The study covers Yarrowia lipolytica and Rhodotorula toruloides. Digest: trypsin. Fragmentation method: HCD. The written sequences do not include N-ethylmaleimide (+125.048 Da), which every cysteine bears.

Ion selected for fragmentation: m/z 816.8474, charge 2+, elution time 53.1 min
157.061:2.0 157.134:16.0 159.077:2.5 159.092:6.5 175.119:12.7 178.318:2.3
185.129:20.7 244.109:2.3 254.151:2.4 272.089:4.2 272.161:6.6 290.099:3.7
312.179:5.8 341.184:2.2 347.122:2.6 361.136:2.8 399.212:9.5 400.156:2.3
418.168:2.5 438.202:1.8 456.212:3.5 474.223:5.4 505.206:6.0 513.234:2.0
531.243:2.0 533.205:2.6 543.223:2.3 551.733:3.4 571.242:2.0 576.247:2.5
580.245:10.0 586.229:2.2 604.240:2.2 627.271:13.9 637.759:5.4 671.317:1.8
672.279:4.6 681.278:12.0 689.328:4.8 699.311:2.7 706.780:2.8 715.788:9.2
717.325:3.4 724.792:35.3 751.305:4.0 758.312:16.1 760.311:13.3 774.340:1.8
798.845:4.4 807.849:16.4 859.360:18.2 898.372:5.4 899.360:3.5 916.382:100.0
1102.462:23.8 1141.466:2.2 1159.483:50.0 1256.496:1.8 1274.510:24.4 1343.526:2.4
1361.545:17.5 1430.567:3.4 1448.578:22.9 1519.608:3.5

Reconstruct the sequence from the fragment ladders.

The precursor ion (m/z 816.8474, charge 2+) has a neutral mass of 1631.680 Da.

Take water plus a proton (19.018) as the start and read the y series from the C-terminus:
y1 175.119: +156.101 = R
y2 312.179: +137.060 = H
y3 399.212: +87.033 = S
y4 627.271: +228.059 = C(+125.05)
y5 758.312: +131.041 = M
y6 859.360: +101.048 = T
y7 916.382: +57.022 = G
y8 1102.462: +186.080 = W
y9 1159.483: +57.021 = G
y10 1274.510: +115.027 = D
y11 1361.545: +87.035 = S
y12 1448.578: +87.033 = S
y13 1519.608: +71.030 = A
Gap between the last y ion and the whole peptide (MH+): 113.08 = L/I

b series from the N-terminal end, starting value H+ (1.007):
b2 185.129: +184.122 = maybe A + L/I; order not shown
b3 272.161: +87.032 = S
b5 474.223: +202.062 = maybe A + M, or D + S; order not shown
b6 531.243: +57.020 = G
b7 717.325: +186.082 = W
b8 774.340: +57.015 = G

The matching peptide is LASSDGWGTMCSHR; 1631.682 Da is its calculated mass. The mass differences alone cannot distinguish L from I.

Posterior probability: 99%
What each peak is:
  157.134 a2
  159.077 internal AS
  159.092 W immonium
  175.119 y1
  185.129 b2
  244.109 internal GW
  254.151 b3-H2O
  272.089 internal SSD-H2O
  272.161 b3
  290.099 internal SSD
  312.179 y2
  341.184 b4-H2O
  347.122 internal SSDG
  361.136 internal ASSD
  399.212 y3
  456.212 b5-H2O
  474.223 b5
  513.234 b6-H2O
  531.243 b6
  543.223 y8-NH3++
  551.733 y8++
  571.242 y9-H2O++
  580.245 y9++
  627.271 y4
  637.759 y10++
  681.278 y11++
  689.328 a7
  699.311 b7-H2O
  715.788 y12-H2O++
  717.325 b7
  724.792 y12++
  751.305 y13-H2O++
  758.312 y5
  760.311 y13++
  774.340 b8
  807.849 parent-H2O++
  859.360 y6
  898.372 y7-H2O
  899.360 y7-NH3
  916.382 y7
  1102.462 y8
  1141.466 y9-H2O
  1159.483 y9
  1256.496 y10-H2O
  1274.510 y10
  1343.526 y11-H2O
  1361.545 y11
  1430.567 y12-H2O
  1448.578 y12
  1519.608 y13